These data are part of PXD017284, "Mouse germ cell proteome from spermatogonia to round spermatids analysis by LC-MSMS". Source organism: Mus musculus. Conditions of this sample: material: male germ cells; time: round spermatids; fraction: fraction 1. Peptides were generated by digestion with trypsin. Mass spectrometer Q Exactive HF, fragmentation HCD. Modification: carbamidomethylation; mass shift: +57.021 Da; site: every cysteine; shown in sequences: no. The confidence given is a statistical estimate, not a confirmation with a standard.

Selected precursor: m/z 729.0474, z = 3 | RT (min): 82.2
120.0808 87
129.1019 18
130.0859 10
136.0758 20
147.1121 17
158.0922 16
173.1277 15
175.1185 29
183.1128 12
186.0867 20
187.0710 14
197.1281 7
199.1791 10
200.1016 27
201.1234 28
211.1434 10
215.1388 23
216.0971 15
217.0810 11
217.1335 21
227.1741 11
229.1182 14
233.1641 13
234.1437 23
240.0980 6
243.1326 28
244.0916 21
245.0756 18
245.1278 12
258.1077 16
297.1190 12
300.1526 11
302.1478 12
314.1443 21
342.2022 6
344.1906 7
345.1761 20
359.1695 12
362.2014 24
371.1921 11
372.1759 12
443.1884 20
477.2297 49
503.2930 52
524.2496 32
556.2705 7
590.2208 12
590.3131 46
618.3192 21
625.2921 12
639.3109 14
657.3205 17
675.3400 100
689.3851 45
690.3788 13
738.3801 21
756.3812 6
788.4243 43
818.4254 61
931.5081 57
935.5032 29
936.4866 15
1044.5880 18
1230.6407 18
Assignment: NAQELTVAQGEILEVLDQSK
Probability correct: 0.99
Calculated mass: 2184.1274 Da
Error: -3.2 ppm
Matched intensity: 43%
Measured neutral mass: 2184.120 Da
Residues whose order the peaks leave open: N1-A2, A8-Q9, G10-E11
Fragment ions:
120.0808 87 ?
129.1019 18 y1-H2O
130.0859 10 y1-NH3
136.0758 20 ?
147.1121 17 y1
158.0922 16 a2
173.1277 15 ?
175.1185 29 ?
183.1128 12 ?
186.0867 20 b2
187.0710 14 ?
197.1281 7 ?
199.1791 10 ?
200.1016 27 ?
201.1234 28 ?
211.1434 10 ?
215.1388 23 ?
216.0971 15 ?
217.0810 11 ?
217.1335 21 ?
227.1741 11 ?
229.1182 14 ?
233.1641 13 ?
234.1437 23 y2
240.0980 6 ?
243.1326 28 ?
244.0916 21 ?
245.0756 18 ?
245.1278 12 ?
258.1077 16 ?
297.1190 12 b3-NH3
300.1526 11 int. GEI
302.1478 12 ?
314.1443 21 b3
342.2022 6 int. LEV
344.1906 7 y3-H2O
345.1761 20 y3-NH3
359.1695 12 ?
362.2014 24 y3
371.1921 11 int. QEL
372.1759 12 ?
443.1884 20 b4
477.2297 49 y4
503.2930 52 ?
524.2496 32 ?
556.2705 7 b5
590.2208 12 ?
590.3131 46 y5
618.3192 21 ?
625.2921 12 ?
639.3109 14 b6-H2O
657.3205 17 b6
675.3400 100 ?
689.3851 45 y6
690.3788 13 ?
738.3801 21 b7-H2O
756.3812 6 b7
788.4243 43 ?
818.4254 61 y7
931.5081 57 y8
935.5032 29 ?
936.4866 15 y17++
1044.5880 18 y9
1230.6407 18 y11